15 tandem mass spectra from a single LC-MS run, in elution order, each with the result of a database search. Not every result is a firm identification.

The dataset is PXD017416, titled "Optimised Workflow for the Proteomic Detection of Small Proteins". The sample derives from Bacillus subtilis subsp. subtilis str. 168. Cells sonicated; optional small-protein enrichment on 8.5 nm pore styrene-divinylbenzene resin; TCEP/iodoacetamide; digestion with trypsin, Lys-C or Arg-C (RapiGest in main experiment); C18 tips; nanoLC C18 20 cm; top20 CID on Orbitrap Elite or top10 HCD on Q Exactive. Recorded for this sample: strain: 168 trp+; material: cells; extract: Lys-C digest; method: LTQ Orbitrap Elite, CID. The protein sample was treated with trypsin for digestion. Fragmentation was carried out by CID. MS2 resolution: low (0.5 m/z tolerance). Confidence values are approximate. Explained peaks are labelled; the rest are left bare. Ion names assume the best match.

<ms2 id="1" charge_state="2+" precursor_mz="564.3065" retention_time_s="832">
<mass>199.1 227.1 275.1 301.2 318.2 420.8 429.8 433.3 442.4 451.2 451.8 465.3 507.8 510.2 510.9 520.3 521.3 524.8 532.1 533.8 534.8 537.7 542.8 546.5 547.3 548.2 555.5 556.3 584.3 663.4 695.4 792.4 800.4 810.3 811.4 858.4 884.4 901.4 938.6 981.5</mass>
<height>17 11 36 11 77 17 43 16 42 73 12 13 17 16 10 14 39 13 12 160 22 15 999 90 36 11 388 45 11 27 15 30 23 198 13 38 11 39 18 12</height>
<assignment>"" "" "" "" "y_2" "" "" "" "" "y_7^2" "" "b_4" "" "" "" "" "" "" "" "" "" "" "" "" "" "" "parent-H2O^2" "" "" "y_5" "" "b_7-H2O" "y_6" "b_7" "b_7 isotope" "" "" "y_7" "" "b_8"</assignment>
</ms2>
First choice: ILTHTEDK(+43.01)K
Estimated confidence: 90%

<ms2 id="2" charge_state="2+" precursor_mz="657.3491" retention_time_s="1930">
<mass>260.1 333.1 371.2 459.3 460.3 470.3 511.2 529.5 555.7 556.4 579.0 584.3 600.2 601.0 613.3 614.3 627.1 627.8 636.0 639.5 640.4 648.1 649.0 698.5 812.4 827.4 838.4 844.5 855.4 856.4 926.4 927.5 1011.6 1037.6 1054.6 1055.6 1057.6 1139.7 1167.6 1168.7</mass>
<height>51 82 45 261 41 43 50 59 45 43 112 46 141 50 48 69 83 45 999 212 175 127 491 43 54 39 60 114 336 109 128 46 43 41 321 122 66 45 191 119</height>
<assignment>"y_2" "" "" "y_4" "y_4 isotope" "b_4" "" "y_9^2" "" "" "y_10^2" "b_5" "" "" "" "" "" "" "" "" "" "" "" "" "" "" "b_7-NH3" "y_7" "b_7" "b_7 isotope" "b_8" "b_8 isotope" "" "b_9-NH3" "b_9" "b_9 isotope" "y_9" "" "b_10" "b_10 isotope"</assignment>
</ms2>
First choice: (+43.01)-NVNVNRDAQIK
Estimated confidence: 90%

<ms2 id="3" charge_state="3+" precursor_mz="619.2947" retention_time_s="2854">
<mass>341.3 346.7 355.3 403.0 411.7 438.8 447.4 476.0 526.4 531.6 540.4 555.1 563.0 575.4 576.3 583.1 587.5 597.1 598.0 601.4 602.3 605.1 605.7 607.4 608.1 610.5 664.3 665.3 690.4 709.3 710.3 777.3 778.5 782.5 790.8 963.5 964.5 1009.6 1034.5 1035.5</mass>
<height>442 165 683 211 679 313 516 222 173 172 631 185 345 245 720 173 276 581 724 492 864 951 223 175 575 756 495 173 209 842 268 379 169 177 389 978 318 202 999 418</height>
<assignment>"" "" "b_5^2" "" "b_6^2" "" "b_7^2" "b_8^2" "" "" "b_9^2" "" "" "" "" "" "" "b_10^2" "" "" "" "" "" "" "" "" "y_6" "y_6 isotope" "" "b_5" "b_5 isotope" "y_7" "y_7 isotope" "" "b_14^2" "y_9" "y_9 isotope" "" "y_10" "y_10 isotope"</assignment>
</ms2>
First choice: (+43.01)-QREDHIAGEITSAEEK
Estimated confidence: 80%
Alternatives: something else (20%)

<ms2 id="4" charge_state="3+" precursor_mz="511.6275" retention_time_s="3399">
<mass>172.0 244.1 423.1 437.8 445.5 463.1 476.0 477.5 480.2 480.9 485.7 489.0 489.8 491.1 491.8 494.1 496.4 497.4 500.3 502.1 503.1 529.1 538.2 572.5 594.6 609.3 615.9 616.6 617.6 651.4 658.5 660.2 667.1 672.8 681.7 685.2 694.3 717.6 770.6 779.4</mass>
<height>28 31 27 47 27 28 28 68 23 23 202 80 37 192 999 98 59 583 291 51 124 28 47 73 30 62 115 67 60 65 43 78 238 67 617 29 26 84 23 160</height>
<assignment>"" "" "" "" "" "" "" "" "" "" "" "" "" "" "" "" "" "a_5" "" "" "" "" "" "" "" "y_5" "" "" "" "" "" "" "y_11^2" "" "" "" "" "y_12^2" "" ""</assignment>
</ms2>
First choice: VTVKPEVK(+43.01)LGEYK
Estimated confidence: 20%
Alternatives: VTVK(+43.01)PEVKLGEYK (10%); (+43.01)-VTVKPEVKLGEYK (5%); something else (65%)

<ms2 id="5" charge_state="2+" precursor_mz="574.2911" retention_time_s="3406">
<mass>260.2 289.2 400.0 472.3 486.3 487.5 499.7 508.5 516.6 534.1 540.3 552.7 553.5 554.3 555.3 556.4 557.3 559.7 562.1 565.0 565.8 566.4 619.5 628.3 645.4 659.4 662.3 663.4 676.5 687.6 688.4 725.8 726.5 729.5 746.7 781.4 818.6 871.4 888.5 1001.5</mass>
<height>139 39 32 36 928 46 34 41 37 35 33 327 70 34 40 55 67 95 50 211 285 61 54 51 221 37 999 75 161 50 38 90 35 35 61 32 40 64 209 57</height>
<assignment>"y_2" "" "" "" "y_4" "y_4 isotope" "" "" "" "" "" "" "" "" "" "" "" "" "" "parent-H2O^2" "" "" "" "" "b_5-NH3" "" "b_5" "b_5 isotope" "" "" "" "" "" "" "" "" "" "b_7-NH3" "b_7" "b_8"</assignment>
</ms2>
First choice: (+43.01)-REAFDPEIK
Estimated confidence: 75%
Alternatives: something else (25%)

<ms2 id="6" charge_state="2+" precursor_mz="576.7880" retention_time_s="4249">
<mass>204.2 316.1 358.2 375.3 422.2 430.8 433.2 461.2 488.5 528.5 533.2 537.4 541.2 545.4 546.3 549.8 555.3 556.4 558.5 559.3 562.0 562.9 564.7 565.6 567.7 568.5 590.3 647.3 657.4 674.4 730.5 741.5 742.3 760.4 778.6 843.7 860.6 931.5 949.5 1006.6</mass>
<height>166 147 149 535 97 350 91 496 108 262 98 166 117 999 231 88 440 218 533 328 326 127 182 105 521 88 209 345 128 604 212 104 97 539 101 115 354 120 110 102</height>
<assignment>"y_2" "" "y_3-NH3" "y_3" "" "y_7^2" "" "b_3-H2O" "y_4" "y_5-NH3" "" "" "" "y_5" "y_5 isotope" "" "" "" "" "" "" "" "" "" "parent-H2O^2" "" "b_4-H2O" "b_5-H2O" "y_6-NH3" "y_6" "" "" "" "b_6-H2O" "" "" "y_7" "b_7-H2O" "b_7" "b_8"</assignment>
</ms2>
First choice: EYWEGLK(+43.01)GK
Estimated confidence: 90%

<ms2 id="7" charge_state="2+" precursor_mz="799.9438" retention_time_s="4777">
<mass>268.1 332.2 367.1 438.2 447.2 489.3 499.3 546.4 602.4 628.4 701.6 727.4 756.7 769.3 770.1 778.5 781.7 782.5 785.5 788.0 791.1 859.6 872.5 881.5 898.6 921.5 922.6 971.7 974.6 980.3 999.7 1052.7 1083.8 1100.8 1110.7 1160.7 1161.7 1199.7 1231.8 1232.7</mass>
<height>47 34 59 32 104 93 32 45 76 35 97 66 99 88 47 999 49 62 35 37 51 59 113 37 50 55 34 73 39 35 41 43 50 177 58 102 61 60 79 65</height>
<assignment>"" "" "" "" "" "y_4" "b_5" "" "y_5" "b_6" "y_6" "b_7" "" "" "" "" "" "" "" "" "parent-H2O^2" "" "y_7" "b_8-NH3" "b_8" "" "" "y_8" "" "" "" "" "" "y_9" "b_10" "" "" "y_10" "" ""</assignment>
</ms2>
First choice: VGDQVEVK(+43.01)VINVEK
Estimated confidence: 90%

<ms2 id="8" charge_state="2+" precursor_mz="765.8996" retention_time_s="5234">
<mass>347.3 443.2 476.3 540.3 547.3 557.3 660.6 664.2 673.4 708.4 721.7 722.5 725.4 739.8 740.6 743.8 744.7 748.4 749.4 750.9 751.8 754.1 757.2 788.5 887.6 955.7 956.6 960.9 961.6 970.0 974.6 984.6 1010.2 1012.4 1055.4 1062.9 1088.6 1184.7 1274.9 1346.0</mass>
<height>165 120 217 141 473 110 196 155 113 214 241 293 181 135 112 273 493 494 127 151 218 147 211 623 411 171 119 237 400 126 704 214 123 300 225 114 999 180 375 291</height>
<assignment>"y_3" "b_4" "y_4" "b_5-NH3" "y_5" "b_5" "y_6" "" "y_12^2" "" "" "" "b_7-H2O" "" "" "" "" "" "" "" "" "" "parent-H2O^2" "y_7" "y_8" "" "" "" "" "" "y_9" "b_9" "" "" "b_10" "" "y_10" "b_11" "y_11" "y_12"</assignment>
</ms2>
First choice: (+57.02)-GAAWNSVQIAESLK
Estimated confidence: 55%
Alternatives: something else (45%)

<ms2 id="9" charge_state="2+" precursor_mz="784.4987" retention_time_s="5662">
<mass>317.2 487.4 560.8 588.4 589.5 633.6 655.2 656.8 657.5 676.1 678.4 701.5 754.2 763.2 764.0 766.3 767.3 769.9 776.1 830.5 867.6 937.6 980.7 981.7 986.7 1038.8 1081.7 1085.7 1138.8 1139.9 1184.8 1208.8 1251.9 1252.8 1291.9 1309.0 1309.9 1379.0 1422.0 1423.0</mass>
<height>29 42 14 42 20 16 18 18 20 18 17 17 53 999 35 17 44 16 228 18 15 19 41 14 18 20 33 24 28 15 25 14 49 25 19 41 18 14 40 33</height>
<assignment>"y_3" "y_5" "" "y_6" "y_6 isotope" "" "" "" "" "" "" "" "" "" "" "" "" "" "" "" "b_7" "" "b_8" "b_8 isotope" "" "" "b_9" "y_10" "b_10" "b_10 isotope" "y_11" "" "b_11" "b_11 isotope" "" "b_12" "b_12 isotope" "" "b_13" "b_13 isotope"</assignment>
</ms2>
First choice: (+43.01)-VIKVVREITGLGLK
Estimated confidence: 75%
Alternatives: VIK(+43.01)VVREITGLGLK (10%)

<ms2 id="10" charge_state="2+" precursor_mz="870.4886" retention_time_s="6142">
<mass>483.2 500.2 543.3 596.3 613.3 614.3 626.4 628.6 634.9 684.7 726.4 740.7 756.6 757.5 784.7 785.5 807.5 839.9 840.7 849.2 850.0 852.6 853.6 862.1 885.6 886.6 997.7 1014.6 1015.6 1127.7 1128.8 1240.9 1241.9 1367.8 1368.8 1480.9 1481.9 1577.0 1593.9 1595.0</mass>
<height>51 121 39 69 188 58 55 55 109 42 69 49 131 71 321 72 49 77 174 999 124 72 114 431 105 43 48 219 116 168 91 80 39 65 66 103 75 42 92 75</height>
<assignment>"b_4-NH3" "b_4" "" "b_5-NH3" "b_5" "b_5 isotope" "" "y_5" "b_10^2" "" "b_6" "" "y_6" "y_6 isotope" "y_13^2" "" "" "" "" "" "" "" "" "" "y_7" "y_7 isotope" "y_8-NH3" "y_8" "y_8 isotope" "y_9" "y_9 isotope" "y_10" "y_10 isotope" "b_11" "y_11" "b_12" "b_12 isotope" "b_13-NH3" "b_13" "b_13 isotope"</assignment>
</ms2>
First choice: (+43.01)-EAQQLIEEQRVLLK
Estimated confidence: 90%

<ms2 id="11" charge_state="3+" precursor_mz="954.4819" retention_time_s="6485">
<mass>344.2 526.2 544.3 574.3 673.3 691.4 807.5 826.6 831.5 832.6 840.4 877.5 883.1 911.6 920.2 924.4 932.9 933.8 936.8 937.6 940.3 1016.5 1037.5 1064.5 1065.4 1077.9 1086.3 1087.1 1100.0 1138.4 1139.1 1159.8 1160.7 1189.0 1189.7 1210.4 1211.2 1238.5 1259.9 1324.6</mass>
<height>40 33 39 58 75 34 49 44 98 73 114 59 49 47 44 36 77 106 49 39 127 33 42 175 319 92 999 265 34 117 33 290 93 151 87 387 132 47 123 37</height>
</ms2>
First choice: not identified

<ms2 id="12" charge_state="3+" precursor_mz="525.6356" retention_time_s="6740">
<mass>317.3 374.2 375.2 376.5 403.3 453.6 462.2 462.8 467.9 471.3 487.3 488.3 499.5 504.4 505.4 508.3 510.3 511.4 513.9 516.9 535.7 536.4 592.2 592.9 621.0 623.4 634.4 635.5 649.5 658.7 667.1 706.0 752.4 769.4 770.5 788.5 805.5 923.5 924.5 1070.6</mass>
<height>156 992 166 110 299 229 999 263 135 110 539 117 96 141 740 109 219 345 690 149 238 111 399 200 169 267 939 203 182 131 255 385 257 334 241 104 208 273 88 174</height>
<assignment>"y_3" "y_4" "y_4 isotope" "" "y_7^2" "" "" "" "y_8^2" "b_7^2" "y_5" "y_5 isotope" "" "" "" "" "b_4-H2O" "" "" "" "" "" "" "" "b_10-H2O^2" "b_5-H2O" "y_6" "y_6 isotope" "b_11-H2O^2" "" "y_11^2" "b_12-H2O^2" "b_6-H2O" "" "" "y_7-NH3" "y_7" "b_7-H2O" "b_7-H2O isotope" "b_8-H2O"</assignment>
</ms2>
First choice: ELERLEK(+43.01)FLGGIK
Estimated confidence: 90%

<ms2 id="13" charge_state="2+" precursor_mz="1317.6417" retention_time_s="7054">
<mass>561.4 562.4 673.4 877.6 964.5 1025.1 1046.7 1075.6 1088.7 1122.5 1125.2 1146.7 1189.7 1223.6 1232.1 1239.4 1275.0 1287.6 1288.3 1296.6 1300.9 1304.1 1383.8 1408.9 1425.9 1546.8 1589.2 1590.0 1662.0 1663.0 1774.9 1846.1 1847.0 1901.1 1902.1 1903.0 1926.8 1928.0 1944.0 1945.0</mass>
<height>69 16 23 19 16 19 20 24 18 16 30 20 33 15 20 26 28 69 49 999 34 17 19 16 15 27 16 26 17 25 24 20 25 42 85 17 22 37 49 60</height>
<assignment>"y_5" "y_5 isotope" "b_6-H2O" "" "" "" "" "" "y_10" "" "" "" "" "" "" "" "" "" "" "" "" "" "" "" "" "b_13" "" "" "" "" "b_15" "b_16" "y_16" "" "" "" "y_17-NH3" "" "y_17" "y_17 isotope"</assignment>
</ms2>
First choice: DVEVTFPEEYHAEDLAGK(+43.01)PAVFK
Estimated confidence: 85%
Alternatives: something else (15%)

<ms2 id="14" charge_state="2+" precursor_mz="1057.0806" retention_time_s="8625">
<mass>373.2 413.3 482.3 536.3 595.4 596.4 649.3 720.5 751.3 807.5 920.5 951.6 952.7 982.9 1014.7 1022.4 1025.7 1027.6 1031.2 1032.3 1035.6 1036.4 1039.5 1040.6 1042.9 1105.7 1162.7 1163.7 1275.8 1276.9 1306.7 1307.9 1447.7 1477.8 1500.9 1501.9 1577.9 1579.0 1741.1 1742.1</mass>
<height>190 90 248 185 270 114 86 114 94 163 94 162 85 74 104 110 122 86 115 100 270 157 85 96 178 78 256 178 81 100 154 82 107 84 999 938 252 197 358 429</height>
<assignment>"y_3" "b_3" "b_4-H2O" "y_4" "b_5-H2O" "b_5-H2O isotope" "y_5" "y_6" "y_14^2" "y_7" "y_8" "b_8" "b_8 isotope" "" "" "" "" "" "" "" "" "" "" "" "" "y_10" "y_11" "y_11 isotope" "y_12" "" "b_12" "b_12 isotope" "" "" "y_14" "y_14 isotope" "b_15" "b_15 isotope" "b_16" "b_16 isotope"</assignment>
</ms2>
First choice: (+57.02)-IIESLPQLGGQLSALYPEK
Estimated confidence: 70%
Alternatives: something else (30%)

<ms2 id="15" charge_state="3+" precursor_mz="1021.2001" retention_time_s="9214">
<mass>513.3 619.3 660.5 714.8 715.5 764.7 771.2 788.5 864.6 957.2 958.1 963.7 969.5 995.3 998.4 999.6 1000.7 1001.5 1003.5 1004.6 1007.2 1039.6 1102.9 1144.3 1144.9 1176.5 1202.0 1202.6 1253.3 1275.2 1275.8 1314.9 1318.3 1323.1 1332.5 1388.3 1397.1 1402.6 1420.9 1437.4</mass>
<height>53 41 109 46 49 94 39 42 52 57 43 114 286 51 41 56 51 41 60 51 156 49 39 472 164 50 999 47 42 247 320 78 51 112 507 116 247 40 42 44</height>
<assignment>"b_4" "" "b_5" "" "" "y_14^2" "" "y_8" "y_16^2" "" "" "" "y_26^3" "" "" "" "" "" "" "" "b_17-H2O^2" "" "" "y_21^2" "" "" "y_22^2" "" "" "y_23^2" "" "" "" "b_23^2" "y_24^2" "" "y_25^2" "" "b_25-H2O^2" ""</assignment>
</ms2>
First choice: (+43.01)-ILENFDPIYDATVVQRLQDAEAVTIGK
Estimated confidence: 35%
Alternatives: something else (65%)